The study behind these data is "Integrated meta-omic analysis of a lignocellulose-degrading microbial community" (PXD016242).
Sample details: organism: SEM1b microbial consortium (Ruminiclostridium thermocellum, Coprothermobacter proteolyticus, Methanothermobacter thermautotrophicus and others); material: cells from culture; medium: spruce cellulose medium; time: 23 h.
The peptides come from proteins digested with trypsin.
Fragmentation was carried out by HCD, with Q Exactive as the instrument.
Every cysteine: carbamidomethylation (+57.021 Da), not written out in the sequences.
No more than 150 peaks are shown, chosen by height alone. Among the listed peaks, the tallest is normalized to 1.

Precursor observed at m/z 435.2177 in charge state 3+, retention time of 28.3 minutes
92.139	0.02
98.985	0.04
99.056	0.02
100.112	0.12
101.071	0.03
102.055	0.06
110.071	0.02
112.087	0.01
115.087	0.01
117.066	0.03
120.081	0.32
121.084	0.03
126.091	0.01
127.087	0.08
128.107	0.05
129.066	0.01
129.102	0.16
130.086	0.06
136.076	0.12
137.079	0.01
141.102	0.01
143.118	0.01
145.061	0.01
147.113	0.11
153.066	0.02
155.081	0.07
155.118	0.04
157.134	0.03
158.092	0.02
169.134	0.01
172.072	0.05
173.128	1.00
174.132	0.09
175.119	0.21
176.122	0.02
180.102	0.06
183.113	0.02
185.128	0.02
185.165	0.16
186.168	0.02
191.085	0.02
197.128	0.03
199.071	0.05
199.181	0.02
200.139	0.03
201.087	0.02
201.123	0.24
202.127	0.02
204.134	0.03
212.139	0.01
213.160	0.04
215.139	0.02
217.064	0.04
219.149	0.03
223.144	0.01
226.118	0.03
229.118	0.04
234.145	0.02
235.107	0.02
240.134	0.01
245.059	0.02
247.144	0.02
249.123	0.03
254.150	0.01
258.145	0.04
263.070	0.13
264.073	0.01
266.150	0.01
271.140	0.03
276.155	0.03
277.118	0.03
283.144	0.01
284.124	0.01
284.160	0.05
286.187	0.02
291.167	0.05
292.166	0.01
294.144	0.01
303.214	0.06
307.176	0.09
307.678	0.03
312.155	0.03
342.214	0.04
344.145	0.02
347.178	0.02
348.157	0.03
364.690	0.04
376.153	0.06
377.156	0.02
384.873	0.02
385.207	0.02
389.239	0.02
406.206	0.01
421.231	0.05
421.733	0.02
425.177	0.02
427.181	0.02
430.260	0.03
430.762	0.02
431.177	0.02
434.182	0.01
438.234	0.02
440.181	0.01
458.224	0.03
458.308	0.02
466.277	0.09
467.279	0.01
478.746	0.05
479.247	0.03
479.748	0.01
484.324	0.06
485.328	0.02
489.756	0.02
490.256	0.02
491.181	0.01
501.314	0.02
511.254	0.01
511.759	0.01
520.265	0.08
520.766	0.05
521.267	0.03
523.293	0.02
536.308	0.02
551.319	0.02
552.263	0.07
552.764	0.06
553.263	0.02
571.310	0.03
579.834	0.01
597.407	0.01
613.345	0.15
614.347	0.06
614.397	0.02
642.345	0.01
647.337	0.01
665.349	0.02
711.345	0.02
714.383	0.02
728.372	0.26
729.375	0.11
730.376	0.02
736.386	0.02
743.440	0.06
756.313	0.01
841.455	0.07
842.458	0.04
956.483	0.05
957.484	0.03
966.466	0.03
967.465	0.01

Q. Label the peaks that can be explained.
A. [(175.12, "y1"), (303.21, "y2"), (466.28, "y3"), (613.35, "y4"), (307.18, "y4^2+"), (728.37, "y5"), (364.69, "y5^2+"), (841.46, "y6"), (421.23, "y6^2+"), (956.48, "y7"), (478.75, "y7^2+"), (552.26, "y8^2+"), (406.21, "y9^3+"), (201.12, "b2"), (348.16, "b3"), (158.09, "y1-17"), (286.19, "y2-17"), (711.35, "y5-17"), (520.27, "y8-64^2+"), (183.11, "b2-18"), (284.16, "b3-64"), (173.13, "a2"), (229.12, "DI internal"), (263.07, "M[+15.9949]D internal"), (292.17, "YK internal"), (344.15, "DID internal"), (376.15, "LM[+15.9949]D internal"), (491.18, "M[+15.9949]DID internal"), (112.09, "immonium R-17"), (120.08, "immonium F"), (136.08, "immonium Y"), (121.08, "immonium F iso1"), (137.08, "immonium Y iso1"), (174.13, "a2 iso1"), (176.12, "y1 iso1"), (202.13, "b2 iso1"), (264.07, "M[+15.9949]D internal iso1"), (307.68, "y4^2+ iso1"), (377.16, "LM[+15.9949]D internal iso1"), (421.73, "y6^2+ iso1"), (467.28, "y3 iso1"), (479.25, "y7^2+ iso1"), (479.75, "y7^2+ iso2"), (520.77, "y8-64^2+ iso1"), (521.27, "y8-64^2+ iso2"), (552.76, "y8^2+ iso1"), (553.26, "y8^2+ iso2"), (614.35, "y4 iso1"), (729.38, "y5 iso1"), (730.38, "y5 iso2"), (842.46, "y6 iso1"), (957.48, "y7 iso1")]

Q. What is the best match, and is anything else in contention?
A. SLM[+15.9949]DIDFYKR, almost certain, 99%